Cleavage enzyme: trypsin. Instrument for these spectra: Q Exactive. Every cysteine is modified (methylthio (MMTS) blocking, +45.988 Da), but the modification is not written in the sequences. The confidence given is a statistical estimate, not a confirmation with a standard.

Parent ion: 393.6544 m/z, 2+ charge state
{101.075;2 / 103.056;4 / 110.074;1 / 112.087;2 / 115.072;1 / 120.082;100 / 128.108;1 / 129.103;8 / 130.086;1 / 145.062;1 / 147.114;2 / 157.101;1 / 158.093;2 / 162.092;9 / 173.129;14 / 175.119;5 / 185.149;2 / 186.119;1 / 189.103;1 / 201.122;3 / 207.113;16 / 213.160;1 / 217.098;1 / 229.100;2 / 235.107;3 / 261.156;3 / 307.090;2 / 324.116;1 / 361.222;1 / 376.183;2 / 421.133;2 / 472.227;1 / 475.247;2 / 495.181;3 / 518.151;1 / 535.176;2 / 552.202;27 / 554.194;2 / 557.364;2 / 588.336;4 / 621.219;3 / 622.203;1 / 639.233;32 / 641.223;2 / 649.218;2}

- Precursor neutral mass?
  With 1.00728 as the proton mass, (m/z − 1.00728) × 2 = 785.294 Da.

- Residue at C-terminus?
  R, that is, arginine.

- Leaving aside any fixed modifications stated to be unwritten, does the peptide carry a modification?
  Negative.

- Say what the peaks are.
  120.082 = immonium F; 639.233 = y6; 552.202 = y5; 207.113 = a2; 175.119 = y1; 495.181 = y4; 621.219 = y6-H2O; 235.107 = b2; 158.093 = y1-NH3; 307.090 = y2-NH3; 112.087 = immonium R-NH3; 535.176 = y5-NH3; 421.133 = y3-NH3; 324.116 = y2; 145.062 = internal-SG; 217.098 = b2-H2O; 622.203 = y6-NH3

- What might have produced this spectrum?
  {"FSGGNCR": 0.99}

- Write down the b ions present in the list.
  b2.